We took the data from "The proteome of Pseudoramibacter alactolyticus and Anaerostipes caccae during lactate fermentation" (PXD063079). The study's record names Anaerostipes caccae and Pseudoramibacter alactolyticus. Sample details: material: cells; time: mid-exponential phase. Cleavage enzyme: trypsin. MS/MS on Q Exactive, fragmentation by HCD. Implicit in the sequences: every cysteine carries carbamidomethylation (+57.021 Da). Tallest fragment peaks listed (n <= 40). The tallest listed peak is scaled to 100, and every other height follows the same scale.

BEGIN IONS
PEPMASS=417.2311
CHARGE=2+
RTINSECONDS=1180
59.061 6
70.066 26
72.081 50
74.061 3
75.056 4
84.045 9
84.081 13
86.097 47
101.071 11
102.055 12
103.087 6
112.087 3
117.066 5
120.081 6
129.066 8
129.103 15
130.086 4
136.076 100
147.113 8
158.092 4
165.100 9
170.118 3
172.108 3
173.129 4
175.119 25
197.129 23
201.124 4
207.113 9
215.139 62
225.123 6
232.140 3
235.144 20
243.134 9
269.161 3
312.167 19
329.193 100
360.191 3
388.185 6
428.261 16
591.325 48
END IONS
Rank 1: EIYVPGR
Estimated confidence: secure
Could also be: none
Formula: C38H60N10O11 | Monoisotopic mass: 832.4443 Da | Precursor mass error: +4.0 ppm | Share of listed intensity explained: 80% | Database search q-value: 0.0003 | Protein match: Leucine--tRNA ligase (leuS, B0MC69) | Protein's organism: Anaerostipes caccae | Measured neutral mass: 832.448 Da | Order not shown by the fragments: E1-I2
Fragment matches: imm. Y at 136.076, y(3) at 329.193, a(2) at 215.139, imm. V at 72.081, y(5) at 591.325, imm. L/I at 86.097, imm. P at 70.066, y(1) at 175.119, internal VP at 197.129, y(3)-NH3 at 312.167, y(4) at 428.261, a(1) at 102.055, imm. E-H2O at 84.045, b(2) at 243.134, b(3)-H2O at 388.185, b(2)-H2O at 225.123, y(1)-NH3 at 158.092, imm. R-NH3 at 112.087, internal YVP at 360.191, y(2) at 232.140